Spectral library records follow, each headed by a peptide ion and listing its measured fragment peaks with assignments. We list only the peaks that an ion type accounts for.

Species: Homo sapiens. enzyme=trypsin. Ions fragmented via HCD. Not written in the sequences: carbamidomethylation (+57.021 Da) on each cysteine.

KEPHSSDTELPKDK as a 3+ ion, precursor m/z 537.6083
110.072 7 imm H
129.103 63 y1-H2O
130.087 8 y1-NH3
147.114 15 y1
226.156 29 PK internal
235.120 36 PH internal
240.135 32 b2-H2O
241.119 8 b2-NH3
246.633 7 b4++
258.146 9 b2
262.141 27 y2
300.692 7 y5++
341.184 15 PKD internal
382.665 13 b7-NH3++
390.237 8 y3
391.180 18 b7++
441.704 8 b8++
451.895 15 y12+++
469.281 13 y4-H2O
487.290 100 y4
497.222 11 b9-H2O++
497.714 12 b9-NH3++
506.225 24 b9++
524.211 12 PHSSD internal
531.604 17 prec-H2O+++
531.937 37 prec-NH3+++
560.281 7 y10++
600.375 26 y5
619.805 8 y11-H2O++
628.815 21 y11++
668.335 15 y12-H2O++
677.339 52 y12++
729.416 15 y6
732.855 16 b13++
741.864 8 y13++
830.465 17 y7
945.487 8 y8
1011.441 21 b9
1032.528 9 y9
1119.559 19 y10
Reliability: 99%

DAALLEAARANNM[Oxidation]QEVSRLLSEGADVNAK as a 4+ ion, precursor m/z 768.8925
101.072 6 imm Q
102.056 7 imm E
129.103 28 y1-H2O
130.087 18 y1-NH3
147.113 31 y1
157.134 11 AL-CO internal
159.077 29 a2
185.129 7 AL internal
187.072 69 b2
199.181 10 LL-CO internal
201.124 11 y2-NH3
218.150 11 y2
227.175 6 LL internal
258.109 100 b3
286.141 7 ADV internal
315.167 7 y3-NH3
332.193 14 y3
343.198 8 a4
371.193 35 b4
431.263 14 y4
484.275 8 b5
674.351 11 y7
729.894 8 y14++
773.388 10 y21+++
797.065 8 y22+++
819.425 6 b23+++
820.748 24 y23+++
863.764 45 y24+++
890.431 9 y9
901.459 59 y25+++
939.159 13 y26+++
939.486 25 y26+++ 13C
Reliability: 99%

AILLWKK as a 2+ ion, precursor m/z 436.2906
129.102 16 y1-H2O
130.086 4 y1-NH3
147.112 6 y1
157.133 100 a2
159.091 15 imm W
185.128 39 b2
199.180 11 IL-CO internal
227.174 9 IL internal
257.196 4 y2-H2O
272.174 2 LW-CO internal
275.207 22 y2
298.210 11 b3
300.169 6 LW internal
315.180 24 WK internal
344.230 14 y5++
400.771 5 y6++
413.255 6 LLW internal
428.264 2 LWK internal
461.285 32 y3
541.351 1 LLWK internal
574.369 38 y4
687.452 92 y5
800.536 3 y6
Reliability: 99%

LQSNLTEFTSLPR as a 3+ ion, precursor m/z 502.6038
101.071 5 imm Q
102.055 19 imm E
120.081 100 imm F
158.092 4 y1-NH3
173.128 5 SL-CO internal
175.119 19 y1
197.128 5 LT-H2O internal
201.123 6 SL internal
202.082 13 SN internal
213.086 4 TE-H2O internal
215.138 3 LT internal
221.129 7 FT-CO internal
225.123 8 b2-NH3
231.096 4 TE internal
231.113 4 FT-H2O internal
242.149 16 b2
249.123 7 FT internal
255.144 19 y2-NH3
272.171 27 y2
311.170 4 b3-H2O
315.165 5 SNL internal
385.255 14 y3
425.211 7 b4-H2O
426.198 5 b4-NH3
443.224 13 b4
472.287 61 y4
528.312 4 a5
556.307 8 b5
573.335 50 y5
639.343 5 b6-H2O
702.388 8 y6-H2O
720.402 37 y6
768.384 4 b7-H2O
786.393 4 b7
831.434 10 y7-H2O
849.445 17 y7
932.480 7 y8-H2O
Reliability: 99%

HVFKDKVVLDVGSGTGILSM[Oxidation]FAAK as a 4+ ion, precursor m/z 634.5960
110.072 19 imm H
120.081 36 imm F
129.103 11 y1-H2O
130.087 5 y1-NH3
143.119 12 GI-CO internal
147.113 6 y1
171.114 5 GI internal
201.124 7 y2-NH3
209.140 26 a2
218.151 7 y2
229.120 5 LD internal
237.135 45 b2
289.189 10 y3
335.665 5 y6++
382.144 5 SM[Oxidation]F internal
392.208 22 y7++
436.258 16 y4
519.291 5 y5-CH4SO
547.300 6 b16+++
583.294 15 y5
591.337 6 b10++
606.327 35 y6-CH4SO
640.876 15 b11++
669.381 6 b12++
670.324 100 y6
712.905 11 b13++
719.412 31 y7-CH4SO
741.414 14 b14++
783.409 91 y7
811.438 35 b16-H2O++
820.445 50 b16++
820.947 70 b16++ 13C
868.486 14 b17-NH3++
876.990 23 b17++
889.515 7 y9-CH4SO
953.524 19 y9
Reliability: 99%

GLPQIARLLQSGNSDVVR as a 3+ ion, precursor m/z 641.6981
101.071 21 imm Q
143.118 65 a2
171.112 26 b2
175.119 39 y1
339.203 14 LPQ internal
373.253 25 y3
584.995 97 y16+++
707.890 51 y13++
746.381 23 y7
755.918 13 y14-NH3++
764.432 100 y14++
819.948 19 y15-NH3++
828.463 58 y15++
833.409 37 y8
876.987 59 y16++
961.471 17 y9
Reliability: 99%